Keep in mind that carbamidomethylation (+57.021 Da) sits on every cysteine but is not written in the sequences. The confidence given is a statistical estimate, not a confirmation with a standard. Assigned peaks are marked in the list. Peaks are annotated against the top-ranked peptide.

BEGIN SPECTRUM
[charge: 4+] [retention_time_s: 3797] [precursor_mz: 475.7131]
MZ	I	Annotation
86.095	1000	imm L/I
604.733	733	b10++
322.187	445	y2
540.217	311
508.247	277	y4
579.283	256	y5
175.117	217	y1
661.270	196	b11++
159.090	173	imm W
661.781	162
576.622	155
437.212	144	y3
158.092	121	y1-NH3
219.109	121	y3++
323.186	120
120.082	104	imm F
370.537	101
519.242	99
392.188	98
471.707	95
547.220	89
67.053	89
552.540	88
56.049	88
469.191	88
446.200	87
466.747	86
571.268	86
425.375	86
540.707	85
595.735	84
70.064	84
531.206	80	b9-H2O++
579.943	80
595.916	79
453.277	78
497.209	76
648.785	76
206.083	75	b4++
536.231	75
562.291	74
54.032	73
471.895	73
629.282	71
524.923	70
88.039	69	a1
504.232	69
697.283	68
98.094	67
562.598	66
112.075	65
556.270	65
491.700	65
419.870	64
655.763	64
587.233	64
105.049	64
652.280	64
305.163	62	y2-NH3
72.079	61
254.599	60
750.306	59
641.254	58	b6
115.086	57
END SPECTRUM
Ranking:
#1 DGTHTEHWDELAADFR: 99%
Mods: none
Molecular formula: C82H114N24O29
Error: +2.6 ppm
Bond coverage: 8 of 15
Organism: Haloferax mediterranei
Measured neutral mass: 1898.823 Da
Stretches of unproven order: D1-H4, T5-E6, H7-E10

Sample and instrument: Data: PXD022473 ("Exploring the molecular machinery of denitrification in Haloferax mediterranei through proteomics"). In terms of species, the sample is from Haloferax mediterranei ATCC 33500. Sample conditions: strain: R-4 (ATCC 33500); material: membrane fraction (detergent micelles); genotype: wild type; treatment: anaerobic with 50 mM nitrate (denitrifying); time: 6 days anaerobic incubation; medium: 20% salt water with 0.5% yeast extract; extract: Triton X-100 solubilised membrane proteins; method: reversed-phase peptide LC, positive ESI QTOF, Auto MS/MS. The protease used was trypsin. How were the ions fragmented? By CID.